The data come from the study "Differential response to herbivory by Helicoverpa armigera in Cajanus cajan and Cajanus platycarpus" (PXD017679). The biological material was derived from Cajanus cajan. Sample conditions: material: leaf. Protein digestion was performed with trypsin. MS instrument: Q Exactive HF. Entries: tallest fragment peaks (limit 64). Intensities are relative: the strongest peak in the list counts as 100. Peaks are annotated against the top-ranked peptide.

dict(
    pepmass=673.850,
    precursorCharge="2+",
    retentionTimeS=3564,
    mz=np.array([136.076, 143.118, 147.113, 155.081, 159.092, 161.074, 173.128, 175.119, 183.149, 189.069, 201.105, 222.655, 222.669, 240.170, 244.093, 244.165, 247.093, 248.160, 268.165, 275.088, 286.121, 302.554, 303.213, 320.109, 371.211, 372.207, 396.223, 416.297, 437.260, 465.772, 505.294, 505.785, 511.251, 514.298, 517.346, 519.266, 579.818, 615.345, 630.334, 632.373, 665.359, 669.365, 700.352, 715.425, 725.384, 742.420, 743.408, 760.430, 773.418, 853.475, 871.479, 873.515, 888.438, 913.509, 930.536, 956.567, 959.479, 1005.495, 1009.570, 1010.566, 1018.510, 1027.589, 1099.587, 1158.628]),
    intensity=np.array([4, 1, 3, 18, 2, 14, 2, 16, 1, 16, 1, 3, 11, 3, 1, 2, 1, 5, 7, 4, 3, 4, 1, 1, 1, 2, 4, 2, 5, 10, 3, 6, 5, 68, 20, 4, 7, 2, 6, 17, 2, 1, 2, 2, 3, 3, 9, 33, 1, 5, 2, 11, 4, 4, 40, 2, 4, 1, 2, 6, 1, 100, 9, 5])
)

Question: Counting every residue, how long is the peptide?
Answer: It contains 12 residues.

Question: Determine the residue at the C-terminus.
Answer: R (arginine).

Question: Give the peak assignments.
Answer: y(1) 175.119 | y(2) 303.213 | y(3) 416.297 | y(4) 517.346 | y(5) 632.373 | y(6) 760.430 | y(7) 873.515 | y(7)(2+) 437.260 | y(8) 930.536 | y(8)(2+) 465.772 | y(9) 1027.589 | y(9)(2+) 514.298 | y(10) 1158.628 | y(10)(2+) 579.818 | b(2) 189.069 | b(3) 320.109 | y(5)-17 615.345 | y(6)-18 742.420 | y(6)-17 743.408 | y(6)-17(2+) 372.207 | y(8)-17 913.509 | y(9)-18 1009.570 | y(9)-17 1010.566 | y(9)-18(2+) 505.294 | y(9)-17(2+) 505.785 | a(2) 161.074 | int. PG 155.081 | int. QD 244.093 | int. PGI 268.165 | int. MPG 286.121 | int. PGIQ 396.223 | int. PGIQD 511.251

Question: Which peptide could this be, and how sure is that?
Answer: {"GMMPGIQDTLKR": "99%"}